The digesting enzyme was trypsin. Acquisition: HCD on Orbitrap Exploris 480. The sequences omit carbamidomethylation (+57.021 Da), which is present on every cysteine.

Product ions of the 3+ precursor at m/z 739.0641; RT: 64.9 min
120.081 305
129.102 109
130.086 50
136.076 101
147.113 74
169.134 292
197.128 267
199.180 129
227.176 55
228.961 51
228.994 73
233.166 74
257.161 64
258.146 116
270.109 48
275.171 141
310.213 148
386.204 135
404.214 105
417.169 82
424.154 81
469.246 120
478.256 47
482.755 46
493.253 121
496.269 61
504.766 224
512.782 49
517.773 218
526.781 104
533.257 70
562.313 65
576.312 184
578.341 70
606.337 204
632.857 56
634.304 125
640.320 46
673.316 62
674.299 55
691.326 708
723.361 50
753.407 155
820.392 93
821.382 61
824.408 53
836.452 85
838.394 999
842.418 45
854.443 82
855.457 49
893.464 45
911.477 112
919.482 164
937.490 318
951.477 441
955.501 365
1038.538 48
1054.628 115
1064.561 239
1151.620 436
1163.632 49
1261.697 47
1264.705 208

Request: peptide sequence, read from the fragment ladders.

For precursor m/z 739.0641 and charge 3+: neutral mass 2214.170 Da.

y ladder, read from the C-terminal end, beginning with water plus a proton (19.018):
y1 147.113: +128.095 = K
y2 275.171: +128.058 = Q
y3 404.214: +129.043 = E
y4 533.257: +129.043 = E
y5 634.304: +101.047 = T
y6 691.326: +57.022 = G
y7 838.394: +147.068 = F
y8 951.477: +113.083 = L/I
y9 1064.561: +113.084 = L/I
y10 1163.632: +99.071 = V
Final y -> MH+: 1051.55 = residues not identified by this step

b ions, from the N-terminus, starting at a proton (1.007):
b ion 493.253: +492.246 = residues not identified by this step
b ion 606.337: +113.084 = L/I
b ion 753.407: +147.070 = F
b ion 854.443: +101.036 = T
b ion 955.501: +101.058 = T
b ion 1151.620: +196.119 = possibly P + V
b ion 1264.705: +113.085 = L/I

Joining the ladders at b 955.501 and y 1163.632: 97.05 = P

Putting the steps together: [492.246 Da]LFTTPVLLFGTEEQK. This is not a full sequence. Any L could be I.

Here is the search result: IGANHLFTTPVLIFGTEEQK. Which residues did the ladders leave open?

492.246: IGANH, 492.244 by calculation
Whole peptide: calculated 2214.168 Da, measured 2214.170.

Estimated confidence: 99%
Assigned peaks:
838.394,y7
691.326,y6
951.477,y8
1151.620,b11
955.501,b9
937.490,b9-18
120.081,imm F
169.134,int(PV-28)
197.128,int(PV)
1064.561,y9
517.773,b10-18^2
1264.705,b12
606.337,b6
576.312,b11^2
753.407,b7
310.213,int(PVL)
275.171,y2
386.204,y3-18
199.180,int(LI-28)
634.304,y5
493.253,b5
469.246,b9-18^2
258.146,y2-17
129.102,y1-18
404.214,y3
526.781,b10^2
820.392,y7-18
854.443,b8
147.113,y1
533.257,y4
578.341,a6
257.161,y2-18
673.316,y6-18
632.857,b12^2
227.176,int(LI)
674.299,y6-17
130.086,y1-17
1163.632,y10
478.256,b9^2